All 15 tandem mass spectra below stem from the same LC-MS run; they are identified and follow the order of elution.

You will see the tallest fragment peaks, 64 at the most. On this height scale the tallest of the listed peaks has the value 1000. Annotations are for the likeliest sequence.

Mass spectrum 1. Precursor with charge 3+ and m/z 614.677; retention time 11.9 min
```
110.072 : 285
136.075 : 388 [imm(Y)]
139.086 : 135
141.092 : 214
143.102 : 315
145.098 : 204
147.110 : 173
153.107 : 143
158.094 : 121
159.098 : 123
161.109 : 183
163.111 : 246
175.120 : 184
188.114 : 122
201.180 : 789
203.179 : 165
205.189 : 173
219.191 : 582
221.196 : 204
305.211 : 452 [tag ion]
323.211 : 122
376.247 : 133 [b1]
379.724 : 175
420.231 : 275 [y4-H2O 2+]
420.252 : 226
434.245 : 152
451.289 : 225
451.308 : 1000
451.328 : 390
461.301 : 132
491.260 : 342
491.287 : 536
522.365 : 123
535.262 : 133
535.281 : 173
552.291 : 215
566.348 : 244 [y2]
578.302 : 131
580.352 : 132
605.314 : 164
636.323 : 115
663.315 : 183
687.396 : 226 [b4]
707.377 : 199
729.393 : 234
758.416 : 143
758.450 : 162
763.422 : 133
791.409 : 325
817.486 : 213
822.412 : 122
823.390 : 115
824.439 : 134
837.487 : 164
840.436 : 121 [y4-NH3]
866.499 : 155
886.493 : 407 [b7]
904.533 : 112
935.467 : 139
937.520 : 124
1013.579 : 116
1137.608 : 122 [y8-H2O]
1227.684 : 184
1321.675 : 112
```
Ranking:
#1 [+304.2054]-ADPVAAGVQYDK[+304.2054] - very likely
Elemental formula: C68[13C]14H132N20[15N]2O25; Cleavages seen: 4 of 11

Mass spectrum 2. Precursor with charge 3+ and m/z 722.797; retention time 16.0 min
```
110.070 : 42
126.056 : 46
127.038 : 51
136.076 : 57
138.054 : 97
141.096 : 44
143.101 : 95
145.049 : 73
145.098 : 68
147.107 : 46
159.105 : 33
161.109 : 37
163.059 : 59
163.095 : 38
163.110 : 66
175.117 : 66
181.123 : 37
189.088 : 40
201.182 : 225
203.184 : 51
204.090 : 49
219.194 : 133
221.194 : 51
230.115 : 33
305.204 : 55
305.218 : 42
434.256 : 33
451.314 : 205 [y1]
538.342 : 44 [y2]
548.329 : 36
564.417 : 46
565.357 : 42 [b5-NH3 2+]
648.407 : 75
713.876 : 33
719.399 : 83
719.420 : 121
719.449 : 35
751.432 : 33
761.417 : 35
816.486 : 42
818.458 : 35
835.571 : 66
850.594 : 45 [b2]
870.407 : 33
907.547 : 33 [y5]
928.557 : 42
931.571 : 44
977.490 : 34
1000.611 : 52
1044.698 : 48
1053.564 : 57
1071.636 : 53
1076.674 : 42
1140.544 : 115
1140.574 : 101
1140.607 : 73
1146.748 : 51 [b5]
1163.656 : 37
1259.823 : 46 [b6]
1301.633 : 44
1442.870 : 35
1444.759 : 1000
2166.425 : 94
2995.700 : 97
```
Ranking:
#1 [+304.2054]-IK[+304.2054]PQALLQQSK[+304.2054] - very likely
Elemental formula: C77[13C]21H172N25[15N]3O25; Cleavages seen: 5 of 10

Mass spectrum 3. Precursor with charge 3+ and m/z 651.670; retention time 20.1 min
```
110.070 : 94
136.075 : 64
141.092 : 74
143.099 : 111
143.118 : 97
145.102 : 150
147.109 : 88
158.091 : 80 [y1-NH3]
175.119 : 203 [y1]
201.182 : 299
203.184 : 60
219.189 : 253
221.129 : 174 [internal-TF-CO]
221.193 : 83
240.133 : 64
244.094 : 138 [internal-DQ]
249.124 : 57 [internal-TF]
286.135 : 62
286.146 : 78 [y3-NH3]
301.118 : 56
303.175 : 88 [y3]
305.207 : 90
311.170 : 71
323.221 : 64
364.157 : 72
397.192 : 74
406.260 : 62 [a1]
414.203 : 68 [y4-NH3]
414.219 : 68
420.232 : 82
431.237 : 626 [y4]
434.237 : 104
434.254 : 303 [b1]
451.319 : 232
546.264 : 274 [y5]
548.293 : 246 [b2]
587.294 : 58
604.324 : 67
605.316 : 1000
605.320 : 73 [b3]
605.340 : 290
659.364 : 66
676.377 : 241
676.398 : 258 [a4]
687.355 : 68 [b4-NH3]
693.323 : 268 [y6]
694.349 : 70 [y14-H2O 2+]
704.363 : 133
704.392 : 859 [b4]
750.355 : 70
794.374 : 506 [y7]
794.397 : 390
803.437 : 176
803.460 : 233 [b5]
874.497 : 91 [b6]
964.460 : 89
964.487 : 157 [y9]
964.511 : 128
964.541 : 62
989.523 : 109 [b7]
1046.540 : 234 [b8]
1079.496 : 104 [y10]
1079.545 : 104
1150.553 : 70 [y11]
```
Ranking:
#1 [+304.2054]-ENGVVADGITFDQGAR - near certain
Elemental formula: C76[13C]7H133N24[15N]O29; Cleavages seen: 14 of 15

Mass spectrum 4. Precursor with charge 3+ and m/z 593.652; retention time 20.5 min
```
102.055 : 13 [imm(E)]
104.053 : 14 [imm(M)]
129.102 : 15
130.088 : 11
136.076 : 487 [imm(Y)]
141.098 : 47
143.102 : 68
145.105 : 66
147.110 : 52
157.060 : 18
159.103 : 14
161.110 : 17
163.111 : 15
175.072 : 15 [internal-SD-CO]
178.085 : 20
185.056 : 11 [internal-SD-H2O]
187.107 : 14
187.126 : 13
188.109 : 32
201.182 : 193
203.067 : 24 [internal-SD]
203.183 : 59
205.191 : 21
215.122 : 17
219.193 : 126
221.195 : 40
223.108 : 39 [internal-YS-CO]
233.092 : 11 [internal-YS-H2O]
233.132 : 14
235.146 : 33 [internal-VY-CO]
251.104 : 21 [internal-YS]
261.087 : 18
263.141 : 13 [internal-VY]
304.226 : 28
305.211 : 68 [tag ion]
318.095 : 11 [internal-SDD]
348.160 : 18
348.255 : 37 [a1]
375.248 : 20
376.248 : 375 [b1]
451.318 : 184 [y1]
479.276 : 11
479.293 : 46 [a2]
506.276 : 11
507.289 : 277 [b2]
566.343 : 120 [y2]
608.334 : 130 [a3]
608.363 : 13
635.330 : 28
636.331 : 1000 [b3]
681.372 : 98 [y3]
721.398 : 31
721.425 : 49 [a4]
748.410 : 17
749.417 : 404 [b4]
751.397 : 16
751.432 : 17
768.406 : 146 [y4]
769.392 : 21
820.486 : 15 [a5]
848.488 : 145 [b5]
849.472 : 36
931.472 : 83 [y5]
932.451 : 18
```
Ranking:
#1 [+304.2054]-AMEIVYSDDK[+304.2054] - near certain
Elemental formula: C64[13C]14H127N17[15N]2O25S; Cleavages seen: 9 of 9

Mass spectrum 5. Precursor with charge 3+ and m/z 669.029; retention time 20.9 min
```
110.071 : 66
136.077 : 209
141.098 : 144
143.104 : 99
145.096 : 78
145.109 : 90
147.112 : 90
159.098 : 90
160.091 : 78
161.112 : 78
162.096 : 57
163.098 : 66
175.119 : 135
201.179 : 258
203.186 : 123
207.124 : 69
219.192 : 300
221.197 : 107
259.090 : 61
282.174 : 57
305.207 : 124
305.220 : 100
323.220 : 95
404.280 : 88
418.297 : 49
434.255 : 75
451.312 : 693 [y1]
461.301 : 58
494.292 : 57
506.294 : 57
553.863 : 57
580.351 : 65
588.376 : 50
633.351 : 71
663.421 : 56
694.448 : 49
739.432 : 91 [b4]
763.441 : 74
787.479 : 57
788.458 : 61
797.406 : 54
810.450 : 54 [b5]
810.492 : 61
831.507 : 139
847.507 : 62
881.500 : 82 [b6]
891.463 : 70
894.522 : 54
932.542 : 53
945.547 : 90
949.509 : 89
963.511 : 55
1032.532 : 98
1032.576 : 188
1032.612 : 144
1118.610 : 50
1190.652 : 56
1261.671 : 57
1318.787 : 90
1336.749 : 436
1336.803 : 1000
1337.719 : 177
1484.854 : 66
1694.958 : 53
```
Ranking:
#1 [+304.2054]-SSFLAAADDSGEVK[+304.2054] - very likely
Elemental formula: C73[13C]14H141N21[15N]2O30; Cleavages seen: 4 of 13

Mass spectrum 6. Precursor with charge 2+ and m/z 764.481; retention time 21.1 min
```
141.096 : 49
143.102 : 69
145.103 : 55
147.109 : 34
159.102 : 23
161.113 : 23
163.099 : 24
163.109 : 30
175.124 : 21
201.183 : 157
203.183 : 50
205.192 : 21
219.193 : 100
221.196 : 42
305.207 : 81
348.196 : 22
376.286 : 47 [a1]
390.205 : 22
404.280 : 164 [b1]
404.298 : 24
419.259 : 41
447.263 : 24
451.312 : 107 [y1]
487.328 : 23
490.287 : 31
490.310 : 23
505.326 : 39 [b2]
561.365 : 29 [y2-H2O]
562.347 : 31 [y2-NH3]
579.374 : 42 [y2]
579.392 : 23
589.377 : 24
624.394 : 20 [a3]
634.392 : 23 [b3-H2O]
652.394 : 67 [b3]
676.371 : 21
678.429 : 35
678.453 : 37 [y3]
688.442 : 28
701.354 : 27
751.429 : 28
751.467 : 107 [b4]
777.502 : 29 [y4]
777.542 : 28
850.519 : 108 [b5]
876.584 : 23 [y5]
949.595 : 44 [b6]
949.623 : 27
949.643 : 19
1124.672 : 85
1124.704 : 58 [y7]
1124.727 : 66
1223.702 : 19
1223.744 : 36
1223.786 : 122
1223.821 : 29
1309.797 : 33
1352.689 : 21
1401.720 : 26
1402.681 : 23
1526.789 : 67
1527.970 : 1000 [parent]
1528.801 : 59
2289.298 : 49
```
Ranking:
#1 [+304.2054]-VTFVVVQK[+304.2054] - very likely
Elemental formula: C58[13C]14H122N16[15N]2O17; Cleavages seen: 7 of 7

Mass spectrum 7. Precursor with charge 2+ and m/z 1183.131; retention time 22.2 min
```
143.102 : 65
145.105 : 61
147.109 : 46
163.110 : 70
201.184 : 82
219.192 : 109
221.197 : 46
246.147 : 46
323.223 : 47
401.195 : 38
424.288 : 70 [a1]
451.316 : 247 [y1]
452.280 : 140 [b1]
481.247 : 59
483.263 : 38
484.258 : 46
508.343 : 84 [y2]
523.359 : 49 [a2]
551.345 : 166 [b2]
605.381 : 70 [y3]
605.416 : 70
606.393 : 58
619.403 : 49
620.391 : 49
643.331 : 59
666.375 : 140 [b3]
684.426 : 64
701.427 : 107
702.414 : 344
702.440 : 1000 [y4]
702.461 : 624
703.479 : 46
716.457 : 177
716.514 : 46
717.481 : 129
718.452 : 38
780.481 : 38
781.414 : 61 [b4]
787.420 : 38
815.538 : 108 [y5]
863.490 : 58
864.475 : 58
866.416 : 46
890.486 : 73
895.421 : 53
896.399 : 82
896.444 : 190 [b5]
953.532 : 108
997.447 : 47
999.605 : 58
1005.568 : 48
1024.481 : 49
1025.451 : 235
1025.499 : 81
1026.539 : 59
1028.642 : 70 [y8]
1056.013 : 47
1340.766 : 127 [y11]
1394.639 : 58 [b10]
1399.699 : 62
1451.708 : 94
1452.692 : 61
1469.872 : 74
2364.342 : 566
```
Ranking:
#1 [+304.2054]-FVDDDEPNTGGVIPPGK[+304.2054] - near certain
Elemental formula: C91[13C]14H165N25[15N]2O34; Cleavages seen: 13 of 16

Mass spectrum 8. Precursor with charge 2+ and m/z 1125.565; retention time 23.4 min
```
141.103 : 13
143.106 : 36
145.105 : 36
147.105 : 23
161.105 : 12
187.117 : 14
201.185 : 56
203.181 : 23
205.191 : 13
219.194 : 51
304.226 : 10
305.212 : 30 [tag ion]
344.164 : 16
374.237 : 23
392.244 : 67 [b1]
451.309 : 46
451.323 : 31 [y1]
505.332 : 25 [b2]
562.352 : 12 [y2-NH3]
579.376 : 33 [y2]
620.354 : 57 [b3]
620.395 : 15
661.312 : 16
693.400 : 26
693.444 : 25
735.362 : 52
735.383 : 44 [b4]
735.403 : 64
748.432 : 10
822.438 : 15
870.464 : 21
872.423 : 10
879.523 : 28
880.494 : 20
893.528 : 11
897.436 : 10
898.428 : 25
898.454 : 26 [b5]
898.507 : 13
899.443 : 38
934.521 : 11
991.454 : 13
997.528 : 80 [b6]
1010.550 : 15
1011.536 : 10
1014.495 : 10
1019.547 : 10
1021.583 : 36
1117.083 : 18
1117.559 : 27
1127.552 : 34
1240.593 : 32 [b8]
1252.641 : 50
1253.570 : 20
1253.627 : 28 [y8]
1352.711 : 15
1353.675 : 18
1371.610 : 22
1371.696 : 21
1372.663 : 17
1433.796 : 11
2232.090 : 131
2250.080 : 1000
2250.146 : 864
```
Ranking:
#1 [+304.2054]-SLDDYVENMGENQK[+304.2054] - very likely
Elemental formula: C81[13C]14H152N24[15N]2O34S; Cleavages seen: 9 of 13

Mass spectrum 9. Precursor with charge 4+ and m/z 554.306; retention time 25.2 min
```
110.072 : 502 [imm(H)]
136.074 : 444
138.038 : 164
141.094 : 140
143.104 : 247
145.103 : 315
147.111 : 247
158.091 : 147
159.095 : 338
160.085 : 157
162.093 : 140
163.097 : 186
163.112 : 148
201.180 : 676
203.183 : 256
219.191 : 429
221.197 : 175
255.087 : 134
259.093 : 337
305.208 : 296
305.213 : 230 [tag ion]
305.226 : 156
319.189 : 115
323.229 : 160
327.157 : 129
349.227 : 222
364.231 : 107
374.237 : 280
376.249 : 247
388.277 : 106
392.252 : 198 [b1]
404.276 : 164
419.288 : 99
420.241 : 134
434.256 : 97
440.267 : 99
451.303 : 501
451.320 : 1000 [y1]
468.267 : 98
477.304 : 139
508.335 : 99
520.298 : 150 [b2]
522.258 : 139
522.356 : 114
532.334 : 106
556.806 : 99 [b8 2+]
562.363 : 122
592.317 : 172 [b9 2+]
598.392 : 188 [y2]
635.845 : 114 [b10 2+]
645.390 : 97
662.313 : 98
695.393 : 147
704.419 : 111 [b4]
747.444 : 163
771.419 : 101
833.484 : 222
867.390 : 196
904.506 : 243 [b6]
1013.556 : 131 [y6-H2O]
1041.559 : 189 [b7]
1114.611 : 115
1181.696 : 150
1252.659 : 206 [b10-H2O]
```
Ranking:
#1 [+304.2054]-SQALEAHAASFAQFK[+304.2054] - near certain
Elemental formula: C86[13C]14H156N26[15N]2O28; Cleavages seen: 10 of 14

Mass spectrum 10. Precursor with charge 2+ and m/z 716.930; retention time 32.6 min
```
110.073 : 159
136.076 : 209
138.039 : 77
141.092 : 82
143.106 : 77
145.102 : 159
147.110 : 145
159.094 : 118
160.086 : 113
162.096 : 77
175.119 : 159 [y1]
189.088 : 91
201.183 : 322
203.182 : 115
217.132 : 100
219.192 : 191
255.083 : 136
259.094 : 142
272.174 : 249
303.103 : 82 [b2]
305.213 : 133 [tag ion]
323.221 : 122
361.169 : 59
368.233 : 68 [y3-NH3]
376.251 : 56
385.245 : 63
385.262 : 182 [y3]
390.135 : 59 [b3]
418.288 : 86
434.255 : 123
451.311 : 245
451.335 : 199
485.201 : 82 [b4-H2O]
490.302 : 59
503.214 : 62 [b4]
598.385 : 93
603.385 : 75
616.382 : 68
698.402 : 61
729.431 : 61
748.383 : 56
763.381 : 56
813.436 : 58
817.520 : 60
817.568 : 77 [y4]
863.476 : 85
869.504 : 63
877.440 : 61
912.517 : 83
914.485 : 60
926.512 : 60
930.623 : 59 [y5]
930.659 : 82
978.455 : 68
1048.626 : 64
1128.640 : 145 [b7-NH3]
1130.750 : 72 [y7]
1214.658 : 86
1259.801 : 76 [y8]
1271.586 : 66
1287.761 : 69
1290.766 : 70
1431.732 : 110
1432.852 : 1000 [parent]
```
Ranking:
#1 [+42.0106]-MESILK[+304.2054]PLR - near certain
Elemental formula: C57[13C]7H113N16[15N]O17S; Cleavages seen: 7 of 8; Protein match: Malic enzyme (Ahy_A03g014492, A0A445DXU1)

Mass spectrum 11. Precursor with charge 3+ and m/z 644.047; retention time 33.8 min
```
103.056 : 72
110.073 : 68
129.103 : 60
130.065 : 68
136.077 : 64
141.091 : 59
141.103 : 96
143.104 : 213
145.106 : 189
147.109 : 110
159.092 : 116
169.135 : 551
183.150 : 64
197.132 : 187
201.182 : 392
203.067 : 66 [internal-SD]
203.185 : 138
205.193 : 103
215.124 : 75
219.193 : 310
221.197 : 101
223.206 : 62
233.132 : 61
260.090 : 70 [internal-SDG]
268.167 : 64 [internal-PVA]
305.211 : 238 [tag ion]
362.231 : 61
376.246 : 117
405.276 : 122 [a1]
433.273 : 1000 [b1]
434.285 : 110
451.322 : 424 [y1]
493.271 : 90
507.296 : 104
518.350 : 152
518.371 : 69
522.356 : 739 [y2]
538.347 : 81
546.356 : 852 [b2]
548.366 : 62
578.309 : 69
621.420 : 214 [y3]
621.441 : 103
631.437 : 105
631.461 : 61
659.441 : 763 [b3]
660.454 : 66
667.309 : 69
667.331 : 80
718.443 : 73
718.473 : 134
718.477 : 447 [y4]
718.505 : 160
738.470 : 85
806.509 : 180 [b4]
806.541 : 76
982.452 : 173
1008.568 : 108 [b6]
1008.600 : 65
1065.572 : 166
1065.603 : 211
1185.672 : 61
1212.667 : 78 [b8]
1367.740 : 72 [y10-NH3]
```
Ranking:
#1 [+304.2054]-QLLFSDGFPVAK[+304.2054] - near certain
Elemental formula: C77[13C]14H144N20[15N]2O23; Cleavages seen: 9 of 11

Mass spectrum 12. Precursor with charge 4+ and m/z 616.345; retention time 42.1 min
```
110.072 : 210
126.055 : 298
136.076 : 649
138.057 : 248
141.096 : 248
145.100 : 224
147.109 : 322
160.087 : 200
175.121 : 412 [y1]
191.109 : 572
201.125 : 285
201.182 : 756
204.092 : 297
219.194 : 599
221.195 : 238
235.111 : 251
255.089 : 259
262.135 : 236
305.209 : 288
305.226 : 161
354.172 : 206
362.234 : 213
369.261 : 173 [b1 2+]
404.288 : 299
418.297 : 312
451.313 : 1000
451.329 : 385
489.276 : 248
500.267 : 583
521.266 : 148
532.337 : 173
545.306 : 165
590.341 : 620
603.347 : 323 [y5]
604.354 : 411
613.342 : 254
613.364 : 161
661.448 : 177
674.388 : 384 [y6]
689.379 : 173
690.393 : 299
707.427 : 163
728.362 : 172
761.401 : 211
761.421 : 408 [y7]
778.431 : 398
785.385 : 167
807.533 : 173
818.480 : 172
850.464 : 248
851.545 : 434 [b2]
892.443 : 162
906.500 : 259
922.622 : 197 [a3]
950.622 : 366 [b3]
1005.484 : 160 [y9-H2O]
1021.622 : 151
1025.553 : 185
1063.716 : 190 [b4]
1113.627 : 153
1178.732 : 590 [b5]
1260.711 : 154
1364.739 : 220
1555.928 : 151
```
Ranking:
#1 [+304.2054]-K[+304.2054]NVLDFNDFSASLLDR - near certain
Elemental formula: C96[13C]14H176N28[15N]2O33; Cleavages seen: 9 of 15

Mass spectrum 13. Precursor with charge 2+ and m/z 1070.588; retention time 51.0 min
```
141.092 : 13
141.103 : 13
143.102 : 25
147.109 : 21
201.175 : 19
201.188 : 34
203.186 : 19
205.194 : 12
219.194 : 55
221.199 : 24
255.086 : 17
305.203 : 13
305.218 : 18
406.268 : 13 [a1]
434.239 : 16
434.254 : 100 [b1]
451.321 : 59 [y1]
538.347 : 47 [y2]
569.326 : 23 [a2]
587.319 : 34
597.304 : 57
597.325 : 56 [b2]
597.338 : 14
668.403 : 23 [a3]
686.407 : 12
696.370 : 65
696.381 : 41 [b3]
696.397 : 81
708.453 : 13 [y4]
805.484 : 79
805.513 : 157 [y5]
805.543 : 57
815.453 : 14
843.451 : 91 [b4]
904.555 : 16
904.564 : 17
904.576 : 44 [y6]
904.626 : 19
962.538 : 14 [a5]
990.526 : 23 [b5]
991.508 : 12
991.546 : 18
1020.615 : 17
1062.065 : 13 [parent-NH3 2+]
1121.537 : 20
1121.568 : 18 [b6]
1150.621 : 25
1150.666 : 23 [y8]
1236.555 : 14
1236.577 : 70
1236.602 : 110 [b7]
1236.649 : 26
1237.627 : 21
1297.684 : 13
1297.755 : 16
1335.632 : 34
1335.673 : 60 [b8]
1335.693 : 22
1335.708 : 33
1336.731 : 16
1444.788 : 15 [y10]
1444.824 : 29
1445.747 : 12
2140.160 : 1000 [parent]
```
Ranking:
#1 [+304.2054]-EYVFFMDVPGLSK[+304.2054] - near certain
Elemental formula: C87[13C]14H154N20[15N]2O26S; Cleavages seen: 11 of 12

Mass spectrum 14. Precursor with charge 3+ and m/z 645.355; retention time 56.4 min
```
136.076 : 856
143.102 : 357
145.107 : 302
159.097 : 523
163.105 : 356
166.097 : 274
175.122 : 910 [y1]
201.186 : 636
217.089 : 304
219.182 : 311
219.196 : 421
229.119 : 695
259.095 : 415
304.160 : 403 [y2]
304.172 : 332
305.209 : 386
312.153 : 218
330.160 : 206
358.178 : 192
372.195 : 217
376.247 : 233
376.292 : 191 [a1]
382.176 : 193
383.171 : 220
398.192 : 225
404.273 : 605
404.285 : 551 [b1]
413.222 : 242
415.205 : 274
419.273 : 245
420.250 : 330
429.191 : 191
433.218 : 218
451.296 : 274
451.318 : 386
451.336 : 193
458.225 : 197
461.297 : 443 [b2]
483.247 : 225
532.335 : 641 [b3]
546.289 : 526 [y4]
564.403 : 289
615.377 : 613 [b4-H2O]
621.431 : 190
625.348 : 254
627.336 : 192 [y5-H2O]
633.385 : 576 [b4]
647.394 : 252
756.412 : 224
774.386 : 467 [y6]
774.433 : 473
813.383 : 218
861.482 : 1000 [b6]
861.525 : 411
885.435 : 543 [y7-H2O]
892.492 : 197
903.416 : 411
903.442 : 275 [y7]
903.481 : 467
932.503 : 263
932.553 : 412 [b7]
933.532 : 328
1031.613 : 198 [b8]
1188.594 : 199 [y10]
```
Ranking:
#1 [+304.2054]-VGATLDAVEEVIEER - near certain
Elemental formula: C76[13C]7H140N21[15N]O30; Cleavages seen: 12 of 14; Protein match: Uncharacterized protein (Ahy_A01g003789, A0A445EUB2)

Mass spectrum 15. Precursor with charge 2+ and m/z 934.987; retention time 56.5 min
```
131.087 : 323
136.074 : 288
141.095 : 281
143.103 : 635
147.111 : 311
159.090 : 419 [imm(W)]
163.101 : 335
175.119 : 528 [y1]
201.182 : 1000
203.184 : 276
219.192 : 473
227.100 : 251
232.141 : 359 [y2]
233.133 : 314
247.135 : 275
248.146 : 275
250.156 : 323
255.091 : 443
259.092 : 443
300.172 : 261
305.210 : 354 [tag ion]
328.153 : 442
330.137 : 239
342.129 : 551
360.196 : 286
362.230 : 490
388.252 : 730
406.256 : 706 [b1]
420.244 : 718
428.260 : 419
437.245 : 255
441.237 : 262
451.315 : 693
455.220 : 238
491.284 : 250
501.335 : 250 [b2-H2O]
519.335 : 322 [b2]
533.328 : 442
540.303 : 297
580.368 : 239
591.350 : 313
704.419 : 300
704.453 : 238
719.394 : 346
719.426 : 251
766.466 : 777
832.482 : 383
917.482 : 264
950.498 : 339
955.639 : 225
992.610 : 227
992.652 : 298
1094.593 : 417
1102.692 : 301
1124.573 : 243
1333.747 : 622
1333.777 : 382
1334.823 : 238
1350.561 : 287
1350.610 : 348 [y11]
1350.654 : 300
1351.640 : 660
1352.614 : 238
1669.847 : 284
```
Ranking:
#1 [+304.2054]-TLPEGFLEWMEGR - very likely
Elemental formula: C78[13C]7H129N20[15N]O24S; Cleavages seen: 4 of 12; Protein match: Glycosyltransferase (Ahy_A07g032883, A0A445C7P6)

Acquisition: Species of origin: Arachis hypogaea. Proteins were proteolysed with trypsin. MS used: TripleTOF 5600.